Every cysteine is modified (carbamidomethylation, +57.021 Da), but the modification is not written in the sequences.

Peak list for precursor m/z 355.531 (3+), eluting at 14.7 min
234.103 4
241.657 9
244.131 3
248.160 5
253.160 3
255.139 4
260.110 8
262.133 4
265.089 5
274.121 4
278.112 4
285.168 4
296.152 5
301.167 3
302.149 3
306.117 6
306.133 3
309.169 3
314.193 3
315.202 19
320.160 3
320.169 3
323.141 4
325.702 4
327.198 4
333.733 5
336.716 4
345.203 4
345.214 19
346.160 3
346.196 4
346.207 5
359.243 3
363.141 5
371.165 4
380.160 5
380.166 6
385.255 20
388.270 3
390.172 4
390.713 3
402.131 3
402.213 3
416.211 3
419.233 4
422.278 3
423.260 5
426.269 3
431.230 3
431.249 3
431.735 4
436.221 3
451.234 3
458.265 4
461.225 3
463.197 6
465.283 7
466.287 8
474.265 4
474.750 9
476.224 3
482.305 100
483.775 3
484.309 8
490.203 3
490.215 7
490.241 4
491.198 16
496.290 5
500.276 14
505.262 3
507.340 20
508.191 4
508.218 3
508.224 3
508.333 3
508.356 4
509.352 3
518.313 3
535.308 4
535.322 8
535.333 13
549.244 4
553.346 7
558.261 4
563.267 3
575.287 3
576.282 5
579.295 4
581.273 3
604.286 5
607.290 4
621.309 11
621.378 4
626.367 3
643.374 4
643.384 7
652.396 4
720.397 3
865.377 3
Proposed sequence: VQGHGQIPTK (confidence 0.90)
Modified residues: none | Molecular formula: C46H77N15O14 | Explained intensity: 11% | Backbone bonds with an ion: 5 of 9 | Source protein: Chaperone protein DnaJ (NEF87_001380, A0ABY6HNV9) | Residues: 239-248 | Residues the ladder does not order: V1-Q2, G3-H4, G5-Q6, T9-K10
Fragment ions: y3 = 345.214; y9-NH3++ = 474.750; y2 = 248.160; y8++ = 419.233; y3-H2O = 327.198; y6 = 643.374; y9-H2O++ = 474.265; b6 = 607.290; a6 = 579.295; y5-NH3++ = 285.168; b9-NH3++ = 451.234; b5-H2O = 461.225

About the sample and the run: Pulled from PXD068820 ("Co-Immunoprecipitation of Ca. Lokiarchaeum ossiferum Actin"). Species of origin: Candidatus Lokiarchaeum ossiferum. Sample conditions: material: formaldehyde-crosslinked cell lysate; treatment: anti-Lokiactin antibody pull-down; extract: immunoprecipitation, on-bead digest. The proteins were cleaved with trypsin. Source instrument: timsTOF HT.